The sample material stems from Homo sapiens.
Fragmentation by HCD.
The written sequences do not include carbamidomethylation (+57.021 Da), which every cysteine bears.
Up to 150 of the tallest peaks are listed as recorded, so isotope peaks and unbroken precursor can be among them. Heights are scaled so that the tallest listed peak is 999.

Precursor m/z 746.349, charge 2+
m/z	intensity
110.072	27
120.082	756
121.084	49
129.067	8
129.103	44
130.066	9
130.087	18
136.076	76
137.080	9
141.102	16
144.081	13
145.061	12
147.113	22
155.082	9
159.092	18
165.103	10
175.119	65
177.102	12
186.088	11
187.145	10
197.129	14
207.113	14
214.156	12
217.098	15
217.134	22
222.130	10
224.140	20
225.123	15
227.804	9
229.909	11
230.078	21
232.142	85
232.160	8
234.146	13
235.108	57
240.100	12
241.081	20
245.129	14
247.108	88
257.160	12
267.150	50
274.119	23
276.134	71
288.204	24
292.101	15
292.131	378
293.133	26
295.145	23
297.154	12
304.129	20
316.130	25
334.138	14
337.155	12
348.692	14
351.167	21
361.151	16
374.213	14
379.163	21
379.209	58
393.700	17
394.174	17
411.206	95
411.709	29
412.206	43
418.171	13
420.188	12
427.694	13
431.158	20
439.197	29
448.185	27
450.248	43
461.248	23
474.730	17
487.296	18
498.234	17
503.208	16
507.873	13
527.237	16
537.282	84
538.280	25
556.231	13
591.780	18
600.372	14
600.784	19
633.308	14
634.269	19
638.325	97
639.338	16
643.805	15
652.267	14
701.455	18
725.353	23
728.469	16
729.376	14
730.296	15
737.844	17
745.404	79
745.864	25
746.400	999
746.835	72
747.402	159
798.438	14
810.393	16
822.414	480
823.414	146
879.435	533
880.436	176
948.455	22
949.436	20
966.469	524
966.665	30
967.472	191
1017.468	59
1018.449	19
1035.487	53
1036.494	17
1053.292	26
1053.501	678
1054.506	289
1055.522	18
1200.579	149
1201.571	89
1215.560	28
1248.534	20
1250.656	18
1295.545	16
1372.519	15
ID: SGFFSSGPSTSAFGR
Confidence in the match: very high, 99%
Calculated mass: 1490.6790 Da
Intensity explained: 66%
Protein match: Pleckstrin homology domain-containing family G member 5 (PLEKHG5, O94827)
Position in protein: 251-265
Protein's organism: Homo sapiens
Precursor neutral mass: 1490.683 Da
Residues the ladder does not order: S1-G2
Identified fragments: 120.082 imm. F | 1053.501 y11 | 879.435 y9 | 966.469 y10 | 822.414 y8 | 292.131 b3 | 1054.506 y11 13C | 967.472 y10 13C | 880.436 y9 13C | 1200.579 y12 | 823.414 y8 13C | 638.325 y6 | 411.206 a4 | 232.142 y2 | 537.282 y5 | 276.134 AFG internal | 175.119 y1 | 379.209 y3 | 235.108 FS internal | 1035.487 y11-H2O | 267.150 FF-CO internal | 121.084 imm. F 13C | 412.206 a4 13C | 450.248 y4 | 439.197 b4 | 293.133 b3 13C | 538.280 y5 13C | 274.119 b3-H2O | 295.145 FF internal | 725.353 y7 | 948.455 y10-H2O | 379.163 FSSG internal | 949.436 y10-NH3 | 600.784 y12^2 | 591.780 y12-H2O^2 | 737.844 parent-NH3^2 | 1036.494 y11-H2O 13C | 474.730 y10-H2O^2 | 217.098 FS-H2O internal | 207.113 FS-CO internal | 652.267 b7-H2O | 145.061 b2 | 155.082 GP internal